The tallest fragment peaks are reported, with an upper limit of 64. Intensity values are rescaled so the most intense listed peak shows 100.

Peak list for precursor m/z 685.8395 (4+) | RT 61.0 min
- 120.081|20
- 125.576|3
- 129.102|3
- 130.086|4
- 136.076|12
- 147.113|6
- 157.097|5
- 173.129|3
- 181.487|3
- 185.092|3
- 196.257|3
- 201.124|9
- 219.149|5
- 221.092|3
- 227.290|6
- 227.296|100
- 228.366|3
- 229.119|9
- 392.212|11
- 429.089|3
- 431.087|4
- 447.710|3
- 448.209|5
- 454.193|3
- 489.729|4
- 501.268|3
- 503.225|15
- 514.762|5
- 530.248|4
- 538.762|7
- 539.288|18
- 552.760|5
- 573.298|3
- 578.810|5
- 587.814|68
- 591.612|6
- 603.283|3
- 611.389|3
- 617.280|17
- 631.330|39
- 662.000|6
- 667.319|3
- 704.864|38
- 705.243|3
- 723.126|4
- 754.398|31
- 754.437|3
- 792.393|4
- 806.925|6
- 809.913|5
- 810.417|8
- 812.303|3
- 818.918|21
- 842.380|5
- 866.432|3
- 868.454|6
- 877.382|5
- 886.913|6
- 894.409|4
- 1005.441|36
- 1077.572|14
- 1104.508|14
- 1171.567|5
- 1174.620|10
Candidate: YGGLHFSDQVEVFSPPGSDRASFIK
Posterior probability: 0.90
PTMs: none
Molecular formula: C125H182N32O38
Mass error: -0.1 ppm
Intensity explained: 66%
Source protein: Collagen alpha-2(VI) chain (COL6A2, P12110)
Position in protein: 96-120
Species: Homo sapiens
Residues whose order the peaks leave open: Y1-G2, G3-D8, P16-I24
Assignments:
y11++	587.814
y12++	631.330
y13++	704.864
b9	1005.441
y14++	754.398
y15++	818.918
immonium F	120.081
y10++	539.288
b11++	617.280
b9++	503.225
y10	1077.572
b10	1104.508
immonium Y	136.076
y11+++	392.212
y11	1174.620
int. VE	229.119
int. VE-CO	201.124
y15-H2O++ isotope	810.417
y1	147.113
y16++	868.454
int. SP-CO	157.097
b10++	552.760
b8	877.382
y15-H2O++	809.913
y11-H2O++	578.810
y1-NH3	130.086
int. SP	185.092
y1-H2O	129.102
int. PPGSD	454.193
b2	221.092

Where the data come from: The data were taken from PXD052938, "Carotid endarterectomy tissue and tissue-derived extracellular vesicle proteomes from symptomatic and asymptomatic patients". Organism: Homo sapiens. Protease for the digest: trypsin. MS instrument: Orbitrap Exploris 480 | fragmentation: HCD.